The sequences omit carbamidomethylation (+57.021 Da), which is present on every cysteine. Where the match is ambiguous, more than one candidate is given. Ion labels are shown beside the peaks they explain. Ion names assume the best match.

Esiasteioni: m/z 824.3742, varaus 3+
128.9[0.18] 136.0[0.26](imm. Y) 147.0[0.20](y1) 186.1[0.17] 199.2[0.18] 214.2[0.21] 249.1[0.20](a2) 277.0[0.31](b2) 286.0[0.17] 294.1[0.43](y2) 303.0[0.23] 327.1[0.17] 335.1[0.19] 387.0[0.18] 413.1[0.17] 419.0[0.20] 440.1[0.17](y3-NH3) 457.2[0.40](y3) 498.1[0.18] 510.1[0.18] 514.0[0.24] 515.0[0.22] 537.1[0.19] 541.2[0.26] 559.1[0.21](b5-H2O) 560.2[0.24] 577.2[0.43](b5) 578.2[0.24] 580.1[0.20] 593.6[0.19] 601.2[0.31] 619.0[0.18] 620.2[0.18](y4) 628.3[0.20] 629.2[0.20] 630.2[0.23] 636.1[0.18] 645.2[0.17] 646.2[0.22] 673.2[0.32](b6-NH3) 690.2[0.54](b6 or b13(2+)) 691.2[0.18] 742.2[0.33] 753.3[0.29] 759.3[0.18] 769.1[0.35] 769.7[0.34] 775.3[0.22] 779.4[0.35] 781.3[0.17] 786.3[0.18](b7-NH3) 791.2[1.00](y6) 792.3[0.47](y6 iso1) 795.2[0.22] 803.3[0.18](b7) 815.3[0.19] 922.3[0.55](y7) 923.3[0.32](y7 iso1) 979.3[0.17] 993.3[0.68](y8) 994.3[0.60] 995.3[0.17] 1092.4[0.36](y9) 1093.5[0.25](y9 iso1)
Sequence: FENADIITDSDSAVAMGNYYFK [secure, 99%]
Modified residues: none
Calculated monoisotopic mass: 2470.0999 Da
Precursor mass error: +0.4 ppm
Matched intensity: 44%
Bond coverage: 11 of 21
Residues whose order the peaks leave open: F1-E2, N3-D5, T8-A13, G17-N18

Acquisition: The sample derives from Trichodesmium erythraeum IMS101. Experimental condition: strain: IMS101. Proteolysis was carried out with trypsin. The data come from Orbitrap Fusion. The fragment scans are low resolution (about ±0.5 m/z).